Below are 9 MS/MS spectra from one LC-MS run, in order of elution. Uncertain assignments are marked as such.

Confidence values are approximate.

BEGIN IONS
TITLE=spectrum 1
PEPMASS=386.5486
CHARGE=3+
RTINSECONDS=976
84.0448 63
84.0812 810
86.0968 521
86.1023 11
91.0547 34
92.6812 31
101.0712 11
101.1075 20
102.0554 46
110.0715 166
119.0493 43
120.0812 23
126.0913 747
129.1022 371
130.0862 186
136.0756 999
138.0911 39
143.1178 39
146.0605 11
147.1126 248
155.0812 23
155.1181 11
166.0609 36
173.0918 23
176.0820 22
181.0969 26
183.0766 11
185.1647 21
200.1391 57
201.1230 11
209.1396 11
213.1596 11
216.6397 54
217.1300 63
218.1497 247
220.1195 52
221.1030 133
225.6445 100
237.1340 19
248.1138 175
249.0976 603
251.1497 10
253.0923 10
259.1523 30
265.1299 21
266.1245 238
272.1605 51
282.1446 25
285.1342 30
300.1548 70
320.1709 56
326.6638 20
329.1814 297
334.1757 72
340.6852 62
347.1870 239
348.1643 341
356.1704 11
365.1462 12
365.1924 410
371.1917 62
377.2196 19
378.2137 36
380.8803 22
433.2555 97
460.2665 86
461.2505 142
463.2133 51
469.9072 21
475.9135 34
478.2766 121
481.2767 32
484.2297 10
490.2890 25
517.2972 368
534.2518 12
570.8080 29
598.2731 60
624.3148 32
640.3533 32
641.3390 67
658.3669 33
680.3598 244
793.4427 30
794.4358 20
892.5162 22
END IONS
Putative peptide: QHVLYK[Acetyl]EAK - toss-up; alternatively QHVIYK[Acetyl]EAK - toss-up
Peak identities (first sequence): 147.11 -> y1, 218.15 -> y2, 517.30 -> y4, 259.15 -> y4++, 680.36 -> y5, 340.69 -> y5++, 793.44 -> y6, 892.52 -> y7, 266.12 -> b2, 365.19 -> b3, 478.28 -> b4, 641.34 -> b5, 129.10 -> y1-H2O, 130.09 -> y1-NH3, 200.14 -> y2-H2O, 201.12 -> y2-NH3, 329.18 -> y3-H2O, 248.11 -> b2-H2O, 249.10 -> b2-NH3, 348.16 -> b3-NH3, 460.27 -> b4-H2O, 461.25 -> b4-NH3, 624.31 -> b5-NH3, 101.07 -> a1, 185.16 -> int(VL-CO), 209.14 -> int(HV-CO), 213.16 -> int(VL), 237.13 -> int(HV), 272.16 -> int(K[Acetyl]E-CO), 282.14 -> int(K[Acetyl]E-H2O), 300.15 -> int(K[Acetyl]E), 334.18 -> int(YK[Acetyl]), 371.19 -> int(K[Acetyl]EA), 534.25 -> int(YK[Acetyl]EA), 84.04 -> E-H2O immonium, 84.08 -> K-NH3 immonium, 86.10 -> L/I immonium, 101.11 -> K immonium, 102.06 -> E immonium, 110.07 -> H immonium, 126.09 -> K(ac)-NH3 immonium, 136.08 -> Y immonium, 143.12 -> K(ac) immonium

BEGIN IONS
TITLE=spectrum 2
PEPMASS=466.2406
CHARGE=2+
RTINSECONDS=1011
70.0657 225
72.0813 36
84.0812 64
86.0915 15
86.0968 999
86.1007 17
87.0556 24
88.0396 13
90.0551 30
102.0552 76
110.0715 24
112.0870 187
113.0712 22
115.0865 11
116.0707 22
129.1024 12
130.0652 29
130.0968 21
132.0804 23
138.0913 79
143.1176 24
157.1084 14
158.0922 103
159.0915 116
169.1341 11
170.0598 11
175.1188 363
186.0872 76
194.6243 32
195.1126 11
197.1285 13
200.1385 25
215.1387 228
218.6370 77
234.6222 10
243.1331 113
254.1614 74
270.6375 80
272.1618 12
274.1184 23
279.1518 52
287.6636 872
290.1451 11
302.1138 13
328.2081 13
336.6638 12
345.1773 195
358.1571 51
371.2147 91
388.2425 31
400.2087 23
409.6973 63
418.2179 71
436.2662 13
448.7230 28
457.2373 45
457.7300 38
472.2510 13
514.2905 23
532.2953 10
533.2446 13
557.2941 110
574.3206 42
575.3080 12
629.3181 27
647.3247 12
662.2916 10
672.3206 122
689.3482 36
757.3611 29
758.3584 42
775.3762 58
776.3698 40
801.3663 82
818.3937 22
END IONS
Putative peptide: unidentified

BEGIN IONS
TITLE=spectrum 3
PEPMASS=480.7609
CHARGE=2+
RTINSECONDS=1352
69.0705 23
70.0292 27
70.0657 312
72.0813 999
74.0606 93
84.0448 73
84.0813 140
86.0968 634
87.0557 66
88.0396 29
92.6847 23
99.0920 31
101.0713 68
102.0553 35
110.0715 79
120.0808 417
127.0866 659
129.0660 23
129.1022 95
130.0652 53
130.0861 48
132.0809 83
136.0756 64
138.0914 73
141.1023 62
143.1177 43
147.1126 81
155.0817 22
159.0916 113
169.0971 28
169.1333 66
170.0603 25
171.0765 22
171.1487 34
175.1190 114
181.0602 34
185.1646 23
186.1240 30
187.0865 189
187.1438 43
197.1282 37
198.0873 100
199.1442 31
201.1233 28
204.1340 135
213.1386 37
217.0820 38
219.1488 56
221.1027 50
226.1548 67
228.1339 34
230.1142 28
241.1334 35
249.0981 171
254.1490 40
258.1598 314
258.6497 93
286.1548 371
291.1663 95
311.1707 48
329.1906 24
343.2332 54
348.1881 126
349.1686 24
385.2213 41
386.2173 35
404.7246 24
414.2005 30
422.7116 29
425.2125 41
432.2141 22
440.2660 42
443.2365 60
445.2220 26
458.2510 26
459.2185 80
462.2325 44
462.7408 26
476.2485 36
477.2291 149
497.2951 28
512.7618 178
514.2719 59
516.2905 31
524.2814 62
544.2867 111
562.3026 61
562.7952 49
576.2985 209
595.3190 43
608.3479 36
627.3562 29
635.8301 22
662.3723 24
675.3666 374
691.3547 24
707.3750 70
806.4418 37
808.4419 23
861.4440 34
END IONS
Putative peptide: VWVVEGSK[Carbamidomethyl] - long shot; alternatively VWVVE[Carbamidomethyl]GSK - long shot
Peak identities (first sequence): 204.13 -> y1, 291.17 -> y2, 348.19 -> y3, 477.23 -> y4, 576.30 -> y5, 675.37 -> y6, 861.44 -> y7, 286.15 -> b2, 385.22 -> b3, 186.12 -> y1-H2O, 459.22 -> y4-H2O, 230.11 -> y4-H2O++, 422.71 -> y7-NH3++, 595.32 -> b5-H2O, 258.16 -> a2, 72.08 -> V immonium, 84.04 -> E-H2O immonium, 102.06 -> E immonium, 159.09 -> W immonium

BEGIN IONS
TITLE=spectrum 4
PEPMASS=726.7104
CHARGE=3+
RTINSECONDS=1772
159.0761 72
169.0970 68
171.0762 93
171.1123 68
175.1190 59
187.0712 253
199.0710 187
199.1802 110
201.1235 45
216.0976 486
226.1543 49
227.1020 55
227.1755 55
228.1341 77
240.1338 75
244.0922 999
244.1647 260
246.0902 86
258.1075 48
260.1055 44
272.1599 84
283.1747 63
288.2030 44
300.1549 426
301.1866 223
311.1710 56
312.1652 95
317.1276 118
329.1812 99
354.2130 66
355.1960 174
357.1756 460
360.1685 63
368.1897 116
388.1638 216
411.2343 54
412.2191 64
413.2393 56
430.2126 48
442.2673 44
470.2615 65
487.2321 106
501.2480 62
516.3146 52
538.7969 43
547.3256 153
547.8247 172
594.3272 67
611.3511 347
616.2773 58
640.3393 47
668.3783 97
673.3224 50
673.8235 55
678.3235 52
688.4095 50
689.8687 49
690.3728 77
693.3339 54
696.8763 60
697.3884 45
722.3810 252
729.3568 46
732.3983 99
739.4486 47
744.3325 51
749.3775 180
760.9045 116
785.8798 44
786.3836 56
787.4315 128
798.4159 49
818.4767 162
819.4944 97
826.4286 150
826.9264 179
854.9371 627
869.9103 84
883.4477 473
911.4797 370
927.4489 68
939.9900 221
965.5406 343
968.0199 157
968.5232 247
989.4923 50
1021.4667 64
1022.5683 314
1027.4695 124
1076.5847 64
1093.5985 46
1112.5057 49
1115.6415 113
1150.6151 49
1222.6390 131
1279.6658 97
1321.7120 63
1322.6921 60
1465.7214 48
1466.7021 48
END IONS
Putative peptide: GEILGGM[Carbamidomethyl]AAVEQPEKPAAQPK - long shot; alternatively [Carbamidomethyl]-GEILGGMAAVEQPEKPAAQPK - long shot; alternatively GE[Carbamidomethyl]ILGGMAAVEQPEKPAAQPK - long shot; alternatively GEILGGMAAVE[Carbamidomethyl]QPEKPAAQPK - long shot
Peak identities (first sequence): 244.16 -> y2, 611.35 -> y6, 739.45 -> y7, 965.54 -> y9, 1093.60 -> y10, 1222.64 -> y11, 1321.71 -> y12, 696.88 -> y13++, 732.40 -> y14++, 826.43 -> y15++, 854.94 -> y16++, 883.45 -> y17++, 939.99 -> y18++, 187.07 -> b2, 300.15 -> b3, 413.24 -> b4, 470.26 -> b5, 786.38 -> b8, 226.15 -> y2-H2O, 354.21 -> y3-H2O, 355.20 -> y3-NH3, 594.33 -> y6-NH3, 159.08 -> a2, 272.16 -> a3, 442.27 -> a5, 228.13 -> int(LGG), 240.13 -> int(PAA), 317.13 -> int(GM[Carbamidomethyl]A), 357.18 -> int(VEQ), 368.19 -> int(PAAQ), 388.16 -> int(GM[Carbamidomethyl]AA), 430.21 -> int(M[Carbamidomethyl]AAV), 826.93 -> y15++ iso1

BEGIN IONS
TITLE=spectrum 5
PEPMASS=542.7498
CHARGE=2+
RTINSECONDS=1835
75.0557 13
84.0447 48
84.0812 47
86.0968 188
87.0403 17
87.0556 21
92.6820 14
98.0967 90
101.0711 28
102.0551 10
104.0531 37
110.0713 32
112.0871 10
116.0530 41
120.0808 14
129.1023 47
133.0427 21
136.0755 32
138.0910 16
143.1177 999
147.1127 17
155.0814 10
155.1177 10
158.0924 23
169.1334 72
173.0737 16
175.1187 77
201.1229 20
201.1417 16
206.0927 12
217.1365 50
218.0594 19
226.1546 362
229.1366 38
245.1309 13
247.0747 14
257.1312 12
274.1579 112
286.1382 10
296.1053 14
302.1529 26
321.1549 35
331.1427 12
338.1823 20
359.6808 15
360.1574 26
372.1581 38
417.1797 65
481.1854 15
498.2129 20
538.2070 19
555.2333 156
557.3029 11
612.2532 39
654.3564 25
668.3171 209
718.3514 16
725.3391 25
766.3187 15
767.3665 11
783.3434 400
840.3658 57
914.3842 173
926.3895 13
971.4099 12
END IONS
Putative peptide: [Carbamidomethyl]-LMDLGC[Carbamidomethyl]YR - likely
Peak identities: 175.12 -> y1, 338.18 -> y2, 498.21 -> y3, 555.23 -> y4, 668.32 -> y5, 783.34 -> y6, 914.38 -> y7, 302.15 -> b2, 417.18 -> b3, 158.09 -> y1-NH3, 321.15 -> y2-NH3, 481.19 -> y3-NH3, 538.21 -> y4-NH3, 766.32 -> y6-NH3, 143.12 -> a1, 274.16 -> a2, 218.06 -> int(GC[Carbamidomethyl]), 247.07 -> int(MD), 286.14 -> int(DLG), 331.14 -> int(LGC[Carbamidomethyl]), 360.16 -> int(MDL), 86.10 -> L/I immonium, 104.05 -> M immonium, 112.09 -> R-NH3 immonium, 133.04 -> C(cam) immonium, 136.08 -> Y immonium

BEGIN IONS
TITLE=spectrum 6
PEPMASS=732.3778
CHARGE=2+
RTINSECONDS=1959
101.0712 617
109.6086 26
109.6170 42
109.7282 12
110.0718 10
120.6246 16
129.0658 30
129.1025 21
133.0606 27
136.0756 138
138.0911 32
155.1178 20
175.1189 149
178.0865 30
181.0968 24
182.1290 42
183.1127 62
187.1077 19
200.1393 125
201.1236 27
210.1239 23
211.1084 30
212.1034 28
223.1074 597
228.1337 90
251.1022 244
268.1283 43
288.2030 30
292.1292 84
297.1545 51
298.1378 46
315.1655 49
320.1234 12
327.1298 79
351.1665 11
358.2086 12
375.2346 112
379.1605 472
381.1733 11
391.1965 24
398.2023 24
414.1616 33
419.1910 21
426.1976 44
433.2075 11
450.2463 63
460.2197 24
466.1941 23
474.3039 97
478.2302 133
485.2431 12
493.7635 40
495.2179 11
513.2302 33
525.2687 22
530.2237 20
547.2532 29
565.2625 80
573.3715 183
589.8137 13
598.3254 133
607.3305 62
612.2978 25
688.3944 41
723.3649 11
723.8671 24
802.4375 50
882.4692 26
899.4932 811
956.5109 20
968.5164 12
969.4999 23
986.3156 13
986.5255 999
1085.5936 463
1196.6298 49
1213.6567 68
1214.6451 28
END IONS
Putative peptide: SYQVSPNDVVSIR - near certain
Share of listed intensity explained: 90% | Bond coverage: 11 of 12 | Peptide ends: one end was not made by the enzyme
Peak identities: 175.12 -> y1, 288.20 -> y2, 375.23 -> y3, 474.30 -> y4, 573.37 -> y5, 688.39 -> y6, 802.44 -> y7, 899.49 -> y8, 450.25 -> y8++, 986.53 -> y9, 493.76 -> y9++, 1085.59 -> y10, 1213.66 -> y11, 607.33 -> y11++, 251.10 -> b2, 379.16 -> b3, 478.23 -> b4, 565.26 -> b5, 358.21 -> y3-NH3, 882.47 -> y8-NH3, 968.52 -> y9-H2O, 969.50 -> y9-NH3, 1196.63 -> y11-NH3, 598.33 -> y11-H2O++, 460.22 -> b4-H2O, 547.25 -> b5-H2O, 223.11 -> a2, 351.17 -> a3, 723.36 -> parent-H2O++, 723.87 -> parent-NH3++, 183.11 -> int(SI-H2O), 187.11 -> int(VS), 200.14 -> int(QV-CO), 201.12 -> int(SI), 212.10 -> int(PN), 228.13 -> int(QV), 292.13 -> int(YQ), 297.15 -> int(QVS-H2O), 315.17 -> int(QVS), 327.13 -> int(PND), 391.20 -> int(YQV), 398.20 -> int(VSPN), 414.16 -> int(SPND), 426.20 -> int(PNDV), 525.27 -> int(PNDVV), 612.30 -> int(PNDVVS), 101.07 -> Q immonium, 136.08 -> Y immonium

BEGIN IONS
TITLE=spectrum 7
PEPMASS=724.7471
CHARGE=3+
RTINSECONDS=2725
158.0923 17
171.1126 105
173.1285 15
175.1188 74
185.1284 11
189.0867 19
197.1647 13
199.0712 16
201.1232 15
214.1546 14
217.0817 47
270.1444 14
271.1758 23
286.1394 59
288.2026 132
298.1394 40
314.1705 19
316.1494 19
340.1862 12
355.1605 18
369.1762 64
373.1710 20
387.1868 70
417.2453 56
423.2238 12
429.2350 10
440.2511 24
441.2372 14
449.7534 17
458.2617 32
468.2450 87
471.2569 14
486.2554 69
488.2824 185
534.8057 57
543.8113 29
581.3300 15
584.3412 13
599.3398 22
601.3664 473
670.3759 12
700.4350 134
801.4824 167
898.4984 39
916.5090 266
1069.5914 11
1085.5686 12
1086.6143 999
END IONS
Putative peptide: not identified

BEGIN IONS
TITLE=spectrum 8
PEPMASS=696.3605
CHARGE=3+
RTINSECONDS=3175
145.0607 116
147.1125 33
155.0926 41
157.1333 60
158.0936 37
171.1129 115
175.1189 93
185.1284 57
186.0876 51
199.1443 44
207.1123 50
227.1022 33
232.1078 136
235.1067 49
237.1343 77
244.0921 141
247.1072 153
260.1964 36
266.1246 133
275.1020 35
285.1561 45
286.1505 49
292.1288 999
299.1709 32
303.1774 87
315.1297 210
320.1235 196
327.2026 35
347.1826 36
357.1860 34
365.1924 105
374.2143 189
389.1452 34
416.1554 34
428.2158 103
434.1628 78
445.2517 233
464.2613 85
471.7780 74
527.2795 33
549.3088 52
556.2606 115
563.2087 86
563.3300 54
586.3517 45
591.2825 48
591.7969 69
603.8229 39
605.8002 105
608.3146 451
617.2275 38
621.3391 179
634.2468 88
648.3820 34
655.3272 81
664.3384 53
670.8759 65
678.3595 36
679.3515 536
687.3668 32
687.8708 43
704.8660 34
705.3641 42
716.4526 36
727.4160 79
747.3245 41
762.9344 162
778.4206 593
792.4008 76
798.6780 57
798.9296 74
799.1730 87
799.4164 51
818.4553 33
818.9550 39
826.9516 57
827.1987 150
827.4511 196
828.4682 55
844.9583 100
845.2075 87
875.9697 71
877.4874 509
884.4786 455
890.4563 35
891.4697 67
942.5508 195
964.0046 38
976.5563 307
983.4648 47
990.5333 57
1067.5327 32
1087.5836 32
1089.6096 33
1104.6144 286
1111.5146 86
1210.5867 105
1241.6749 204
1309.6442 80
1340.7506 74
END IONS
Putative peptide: D[Carbamidomethyl]FNEALVHQVVVAYAAGAR - toss-up; alternatively [Carbamidomethyl]-DFNEALVHQVVVAYAAGAR - long shot
Peak identities (first sequence): 175.12 -> y1, 303.18 -> y3, 374.21 -> y4, 445.25 -> y5, 608.31 -> y6, 679.35 -> y7, 778.42 -> y8, 877.49 -> y9, 976.56 -> y10, 1104.61 -> y11, 1241.67 -> y12, 621.34 -> y12++, 1340.75 -> y13, 670.88 -> y13++, 727.42 -> y14++, 762.93 -> y15++, 827.45 -> y16++, 884.48 -> y17++, 320.12 -> b2, 434.16 -> b3, 563.21 -> b4, 634.25 -> b5, 747.32 -> b6, 983.46 -> b8, 1111.51 -> b9, 556.26 -> b9++, 1210.59 -> b10, 605.80 -> b10++, 1309.64 -> b11, 655.33 -> b11++, 704.87 -> b12++, 158.09 -> y1-NH3, 286.15 -> y3-NH3, 357.19 -> y4-NH3, 591.28 -> y6-NH3, 1087.58 -> y11-NH3, 818.46 -> y16-H2O++, 875.97 -> y17-NH3++, 416.16 -> b3-H2O, 145.06 -> a1, 292.13 -> a2, 157.13 -> int(AL-CO), 171.11 -> int(VA), 185.13 -> int(AL), 199.14 -> int(VV), 207.11 -> int(AY-CO), 235.11 -> int(AY), 237.13 -> int(VH), 244.09 -> int(NE), 266.12 -> int(HQ), 315.13 -> int(NEA), 327.20 -> int(QVV), 365.19 -> int(VHQ), 428.22 -> int(NEAL), 464.26 -> int(VHQV), 705.36 -> b12++ iso1, 818.96 -> y16-H2O++ iso1

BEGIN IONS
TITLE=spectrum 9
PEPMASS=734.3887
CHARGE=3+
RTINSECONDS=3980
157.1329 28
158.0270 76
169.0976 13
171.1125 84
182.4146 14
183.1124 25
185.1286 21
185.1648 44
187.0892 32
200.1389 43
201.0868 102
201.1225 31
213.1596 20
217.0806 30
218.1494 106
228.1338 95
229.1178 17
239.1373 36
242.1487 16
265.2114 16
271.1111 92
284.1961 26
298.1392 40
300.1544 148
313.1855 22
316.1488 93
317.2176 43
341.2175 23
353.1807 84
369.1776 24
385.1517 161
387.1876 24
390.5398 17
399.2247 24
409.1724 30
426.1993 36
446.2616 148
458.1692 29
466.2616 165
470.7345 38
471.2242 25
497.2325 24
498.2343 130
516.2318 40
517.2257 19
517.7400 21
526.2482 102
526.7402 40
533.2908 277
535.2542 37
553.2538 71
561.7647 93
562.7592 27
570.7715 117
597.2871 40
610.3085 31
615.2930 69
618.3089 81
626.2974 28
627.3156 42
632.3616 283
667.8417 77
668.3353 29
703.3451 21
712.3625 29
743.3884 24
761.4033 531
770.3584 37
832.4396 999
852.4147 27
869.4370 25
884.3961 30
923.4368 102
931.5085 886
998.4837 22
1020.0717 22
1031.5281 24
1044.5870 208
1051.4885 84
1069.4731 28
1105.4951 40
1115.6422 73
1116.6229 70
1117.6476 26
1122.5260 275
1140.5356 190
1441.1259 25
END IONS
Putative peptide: MALN[Deamidated]LQDK[Acetyl]QAIVAEVSEVAK picked at isotope +1 - toss-up; alternatively MALNLQ[Deamidated]DK[Acetyl]QAIVAEVSEVAK picked at isotope +1 - long shot; alternatively MALNLQDK[Acetyl]Q[Deamidated]AIVAEVSEVAK picked at isotope +1 - long shot
Peak identities (first sequence): 218.15 -> y2, 317.22 -> y3, 446.26 -> y4, 533.29 -> y5, 632.36 -> y6, 761.40 -> y7, 832.44 -> y8, 931.51 -> y9, 466.26 -> y9++, 1044.59 -> y10, 200.14 -> y2-H2O, 201.12 -> y2-NH3, 743.39 -> y7-H2O, 869.44 -> b16-NH3++, 157.13 -> int(AL-CO), 171.11 -> int(VA), 185.13 -> int(AL), 185.16 -> int(IV-CO), 201.09 -> int(AE), 213.16 -> int(IV), 217.08 -> int(SE), 229.12 -> int(LN[Deamidated]), 242.15 -> int(LQ), 284.20 -> int(AIV), 298.14 -> int(EVS-H2O), 300.15 -> int(ALN[Deamidated]), 313.19 -> int(QAI), 316.15 -> int(EVS), 387.19 -> int(AEVS), 399.22 -> int(VAEV)

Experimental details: The sample: method: data-dependent acquisition. Enzyme: trypsin. Fragmentation technique: HCD.